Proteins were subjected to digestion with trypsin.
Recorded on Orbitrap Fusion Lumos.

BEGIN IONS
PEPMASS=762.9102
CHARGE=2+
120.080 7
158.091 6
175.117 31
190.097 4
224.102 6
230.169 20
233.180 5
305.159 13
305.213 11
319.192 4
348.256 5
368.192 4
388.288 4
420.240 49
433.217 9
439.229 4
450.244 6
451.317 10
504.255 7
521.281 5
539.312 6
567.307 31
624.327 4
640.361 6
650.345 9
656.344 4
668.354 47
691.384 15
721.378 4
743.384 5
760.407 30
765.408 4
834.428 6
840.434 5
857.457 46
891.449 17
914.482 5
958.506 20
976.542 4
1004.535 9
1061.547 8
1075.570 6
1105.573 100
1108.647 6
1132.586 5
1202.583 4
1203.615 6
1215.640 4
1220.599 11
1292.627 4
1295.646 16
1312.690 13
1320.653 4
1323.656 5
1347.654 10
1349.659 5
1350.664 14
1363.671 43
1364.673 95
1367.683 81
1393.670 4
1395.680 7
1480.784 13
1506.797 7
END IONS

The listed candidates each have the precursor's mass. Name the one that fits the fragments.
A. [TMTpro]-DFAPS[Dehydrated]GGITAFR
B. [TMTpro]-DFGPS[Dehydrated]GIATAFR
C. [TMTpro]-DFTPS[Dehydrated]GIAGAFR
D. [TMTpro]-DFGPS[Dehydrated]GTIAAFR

Option C. The counts of b and y ions that match are 7 for A, 9 for B, 17 for C and 10 for D.

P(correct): 0.90
Labelled peaks:
* 120.080 = Imm-F
* 158.091 = y_1-NH3
* 175.117 = y_1
* 224.102 = internal PS[Dehydrated]G
* 305.159 = y_2-NH3
* 305.213 = tag ion
* 420.240 = b_1
* 433.217 = y_4-NH3
* 450.244 = y_4
* 504.255 = y_5-NH3
* 521.281 = y_5
* 539.312 = a_2
* 567.307 = b_2
* 640.361 = a_3
* 650.345 = b_3-H2O
* 668.354 = b_3
* 691.384 = y_7
* 743.384 = y_8-NH3
* 760.407 = y_8
* 765.408 = b_4
* 834.428 = b_5
* 840.434 = y_9-NH3
* 857.457 = y_9
* 891.449 = b_6
* 958.506 = y_10
* 976.542 = a_7
* 1004.535 = b_7
* 1075.570 = b_8
* 1105.573 = y_11
* 1132.586 = b_9